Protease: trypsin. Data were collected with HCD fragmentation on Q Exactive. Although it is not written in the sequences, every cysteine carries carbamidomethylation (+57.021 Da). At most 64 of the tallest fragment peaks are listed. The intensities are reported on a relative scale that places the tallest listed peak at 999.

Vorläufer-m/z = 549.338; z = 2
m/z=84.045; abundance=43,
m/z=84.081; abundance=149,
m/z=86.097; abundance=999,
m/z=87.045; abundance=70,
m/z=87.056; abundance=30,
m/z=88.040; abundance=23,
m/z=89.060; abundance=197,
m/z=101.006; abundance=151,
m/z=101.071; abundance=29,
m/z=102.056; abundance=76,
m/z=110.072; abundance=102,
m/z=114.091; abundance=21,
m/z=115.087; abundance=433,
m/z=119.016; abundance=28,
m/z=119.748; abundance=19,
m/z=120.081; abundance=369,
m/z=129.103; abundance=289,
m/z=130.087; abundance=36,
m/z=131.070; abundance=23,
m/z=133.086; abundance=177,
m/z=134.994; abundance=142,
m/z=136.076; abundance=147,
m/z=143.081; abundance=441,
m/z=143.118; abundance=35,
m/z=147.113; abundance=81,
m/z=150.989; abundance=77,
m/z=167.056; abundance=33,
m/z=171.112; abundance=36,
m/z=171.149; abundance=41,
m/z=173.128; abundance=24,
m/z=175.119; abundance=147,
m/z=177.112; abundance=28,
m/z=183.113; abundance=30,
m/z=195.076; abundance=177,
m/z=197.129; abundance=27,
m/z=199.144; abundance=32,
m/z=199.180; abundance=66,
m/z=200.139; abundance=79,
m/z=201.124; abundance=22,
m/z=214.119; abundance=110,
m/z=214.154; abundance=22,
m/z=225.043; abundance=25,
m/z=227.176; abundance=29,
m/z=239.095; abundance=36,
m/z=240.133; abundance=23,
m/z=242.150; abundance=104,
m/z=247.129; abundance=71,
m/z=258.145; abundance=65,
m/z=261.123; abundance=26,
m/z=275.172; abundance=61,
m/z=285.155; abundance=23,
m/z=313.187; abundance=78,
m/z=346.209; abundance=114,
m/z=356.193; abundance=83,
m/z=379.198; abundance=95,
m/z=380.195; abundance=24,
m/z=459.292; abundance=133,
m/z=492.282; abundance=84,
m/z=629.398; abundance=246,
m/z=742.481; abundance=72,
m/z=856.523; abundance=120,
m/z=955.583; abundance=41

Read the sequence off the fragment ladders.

The precursor's neutral mass is 1096.661 Da, given m/z 549.338 and charge 2+.

The y ladder begins at 19.018 (water plus a proton) and is read from the C-terminus:
y1 147.113: +128.095 = K
y2 275.172: +128.059 = Q
y3 346.209: +71.037 = A
y4 459.292: +113.083 = L/I
y6 629.398: +170.106 = a mass that would fit A + V, or G + L/I
y7 742.481: +113.083 = L/I
y8 856.523: +114.042 = N
What remains between the final y ion and the whole peptide (MH+)? 241.15 = a mass that would fit L/I + Q

b series, reading in from the N-terminus, initial value a proton (1.007):
b ion 143.081: +142.074 = a mass that would fit A + A
b ion 242.150: +99.069 = V
b ion 356.193: +114.043 = N

Reading, N- to C-terminus: [142.074 Da]VNL[170.106 Da]LAQK (unresolved stretches are given as masses). Read L as L or I.

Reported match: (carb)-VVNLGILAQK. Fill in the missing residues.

- (carb)-V: calculated 142.074, observed 142.074
- GI: calculated 170.106, observed 170.106
Whole peptide: calculated 1096.660 Da, measured 1096.661.

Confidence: probable, 90%
Identified fragments: y1 147.113, y2 275.172, y3 346.209, y4 459.292, y6 629.398, y7 742.481, y8 856.523, b1 143.081, b2 242.150, b3 356.193, y1-H2O 129.103, y1-NH3 130.087, y2-NH3 258.145, a1 115.087, a2 214.154, internal LG-CO 143.118, internal LG 171.112, internal IL-CO 199.180, internal VN 214.119, internal IL 227.176, internal NLG 285.155, internal LAQ 313.187, imm(Q-NH3) 84.045, imm(K-NH3) 84.081, imm(L/I) 86.097, imm(N) 87.056, imm(Q) 101.071